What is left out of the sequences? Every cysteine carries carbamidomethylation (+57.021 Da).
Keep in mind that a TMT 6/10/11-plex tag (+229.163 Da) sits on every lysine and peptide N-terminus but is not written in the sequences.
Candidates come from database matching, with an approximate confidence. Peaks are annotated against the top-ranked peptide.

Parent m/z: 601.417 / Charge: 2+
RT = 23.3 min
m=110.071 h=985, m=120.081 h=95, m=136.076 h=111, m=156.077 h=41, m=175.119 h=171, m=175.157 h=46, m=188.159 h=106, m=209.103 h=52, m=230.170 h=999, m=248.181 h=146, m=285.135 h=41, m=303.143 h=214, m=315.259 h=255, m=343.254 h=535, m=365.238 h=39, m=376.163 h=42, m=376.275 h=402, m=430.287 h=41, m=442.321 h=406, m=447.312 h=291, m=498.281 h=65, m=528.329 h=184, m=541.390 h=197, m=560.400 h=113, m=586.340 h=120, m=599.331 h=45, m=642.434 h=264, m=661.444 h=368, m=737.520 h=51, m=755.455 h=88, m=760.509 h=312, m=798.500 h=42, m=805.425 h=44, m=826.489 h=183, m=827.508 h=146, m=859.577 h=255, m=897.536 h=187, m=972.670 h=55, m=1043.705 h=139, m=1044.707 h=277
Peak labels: y1 +K 376.275, y2 +A 447.312, y3 +L 560.400, y4 +T 661.444, y5 +V 760.509, y6 +V 859.577, y6^2 430.287, b1 +L 343.254, b2 +V 442.321, b3 +V 541.390, b4 +T 642.434, b5-18 737.520, a1 315.259, intact tag 230.170
ID: LVVTLAK, 0.99
Chemical formula: C51[13C]8H106N10[15N]2O13 | Calculated monoisotopic mass: 1200.8211 Da | Intensity explained: 55% | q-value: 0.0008 | From protein: Dihydroxy-acid dehydratase (ilvD, A0A3T1CJ99) | Species: Qipengyuania flava | Measured neutral mass: 1200.819 Da | Order not shown by the fragments: none

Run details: Taxonomy: Qipengyuania flava. Experimental condition: strain: 21-3; genome: CP032228; material: cells; genotype: wild type; medium: 2216E marine broth in artificial seawater. Digested with trypsin. Spectra from Q Exactive Plus, fragmentation method HCD.